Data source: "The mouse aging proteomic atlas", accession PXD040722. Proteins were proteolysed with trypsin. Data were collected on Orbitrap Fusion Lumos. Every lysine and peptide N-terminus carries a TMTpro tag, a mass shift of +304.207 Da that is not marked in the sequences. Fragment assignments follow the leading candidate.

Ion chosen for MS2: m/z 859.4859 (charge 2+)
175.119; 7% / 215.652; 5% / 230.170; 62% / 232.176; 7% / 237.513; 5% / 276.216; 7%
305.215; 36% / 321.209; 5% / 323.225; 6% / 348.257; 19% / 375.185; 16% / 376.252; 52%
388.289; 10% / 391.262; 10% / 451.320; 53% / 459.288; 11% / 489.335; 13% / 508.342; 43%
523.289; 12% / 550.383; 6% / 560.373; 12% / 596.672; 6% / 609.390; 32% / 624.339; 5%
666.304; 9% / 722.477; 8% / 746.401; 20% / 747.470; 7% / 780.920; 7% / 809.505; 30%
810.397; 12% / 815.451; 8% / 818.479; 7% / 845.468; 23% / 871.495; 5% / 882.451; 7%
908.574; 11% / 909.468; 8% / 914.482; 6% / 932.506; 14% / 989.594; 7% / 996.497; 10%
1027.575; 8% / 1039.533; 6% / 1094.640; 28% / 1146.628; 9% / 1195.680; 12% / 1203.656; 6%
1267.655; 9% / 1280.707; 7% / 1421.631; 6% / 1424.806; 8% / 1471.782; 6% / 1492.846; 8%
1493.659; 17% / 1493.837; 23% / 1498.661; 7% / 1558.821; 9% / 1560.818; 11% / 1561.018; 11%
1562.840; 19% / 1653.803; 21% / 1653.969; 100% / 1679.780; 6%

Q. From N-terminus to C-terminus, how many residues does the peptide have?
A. Residue count: 11.

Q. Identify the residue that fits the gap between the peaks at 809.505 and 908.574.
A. The gap comes to 99.069. The residue that fits is valine (V), residue mass 99.068.

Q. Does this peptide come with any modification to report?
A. Yes. Modification list: oxidation on M2.

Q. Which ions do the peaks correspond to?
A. 451.320 y(1) +K; 508.342 y(2) +G; 609.390 y(3) +T; 722.477 y(4) +L; 809.505 y(5) +S; 908.574 y(6) +V; 1094.640 y(8) +GE; 1195.680 y(9) +T; 376.252 b(1) +A; 523.289 b(2) +M[+15.9949]; 624.339 b(3) +T; 810.397 b(5) +GE; 909.468 b(6) +V; 996.497 b(7) +S; 1267.655 b(10) +LTG; 459.288 b(2)-CH4SO; 746.401 b(5)-CH4SO; 845.468 b(6)-CH4SO; 932.506 b(7)-CH4SO; 1146.628 b(9)-CH4SO; 1203.656 b(10)-CH4SO; 348.257 a(1); 305.215 intact tag

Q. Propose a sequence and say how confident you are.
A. AM[+15.9949]TGEVSLTGK
Posterior probability: 0.99

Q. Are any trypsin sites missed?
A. The peptide contains none.

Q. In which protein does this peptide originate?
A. Lon protease homolog, mitochondrial (Lonp1, Q8CGK3), residues 867 to 877.

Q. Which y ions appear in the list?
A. y1, y2, y3, y4, y5, y6, y8 and y9.

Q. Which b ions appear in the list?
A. b1, b2, b3, b5, b6, b7 and b10.